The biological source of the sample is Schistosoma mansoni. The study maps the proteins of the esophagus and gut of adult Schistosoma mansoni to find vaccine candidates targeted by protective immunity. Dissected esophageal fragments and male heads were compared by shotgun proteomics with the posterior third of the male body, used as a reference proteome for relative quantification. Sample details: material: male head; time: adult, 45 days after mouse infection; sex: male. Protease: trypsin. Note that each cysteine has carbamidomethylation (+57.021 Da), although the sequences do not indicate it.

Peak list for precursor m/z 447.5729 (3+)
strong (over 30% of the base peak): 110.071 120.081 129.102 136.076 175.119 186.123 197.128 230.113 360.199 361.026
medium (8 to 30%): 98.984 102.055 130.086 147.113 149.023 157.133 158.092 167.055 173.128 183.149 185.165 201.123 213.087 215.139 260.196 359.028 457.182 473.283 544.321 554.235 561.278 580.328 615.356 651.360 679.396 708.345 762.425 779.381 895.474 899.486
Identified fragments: a1+ 102.055 | imm H 110.071 | imm F 120.081 | y1-NH3+ 158.092 | y1+ 175.119 | a2+ 215.139 | y3+ 360.199 | y4+ 473.283 | y5+ 544.321 | b5-H2O+ 561.278 | y6+ 615.356 | b6-H2O+ 708.345 | y7+ 762.425 | b7-H2O+ 779.381 | y8+ 899.486
Interpretation: ELAQHFAAIANR - confident
Mods: none
Precursor error: -2.1 ppm
Explained intensity: 42%
From protein: Late endosomal/lysosomal adaptor and MAPK and MTOR activator 4 (G4V5W4)
Organism: Schistosoma mansoni